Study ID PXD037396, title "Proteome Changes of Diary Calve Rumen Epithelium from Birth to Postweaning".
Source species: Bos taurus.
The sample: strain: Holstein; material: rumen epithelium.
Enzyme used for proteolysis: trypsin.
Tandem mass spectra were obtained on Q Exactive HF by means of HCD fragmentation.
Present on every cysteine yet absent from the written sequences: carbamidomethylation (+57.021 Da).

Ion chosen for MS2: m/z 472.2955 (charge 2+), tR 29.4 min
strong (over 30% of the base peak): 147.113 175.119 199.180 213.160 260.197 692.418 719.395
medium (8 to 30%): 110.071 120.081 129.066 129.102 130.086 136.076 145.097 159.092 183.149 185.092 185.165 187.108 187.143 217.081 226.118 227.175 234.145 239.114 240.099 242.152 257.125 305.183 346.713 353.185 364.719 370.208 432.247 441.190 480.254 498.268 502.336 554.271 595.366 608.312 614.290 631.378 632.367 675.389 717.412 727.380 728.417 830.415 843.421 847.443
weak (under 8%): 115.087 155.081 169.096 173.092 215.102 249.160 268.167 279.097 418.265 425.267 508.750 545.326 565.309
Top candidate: IITAIN[+0.9840]GIK
Reliability: leaning
Could also be: ILTALTSPK - doubtful
Different peptides fit this precursor.
Observed mass: 942.576 Da
Annotation, taking the likeliest candidate: 129.10 is y1-H2O; 130.09 is y1-NH3; 147.11 is y1; 199.18 is a2; 227.18 is b2; 260.20 is y2; 432.25 is y4; 545.33 is y5; 717.41 is y7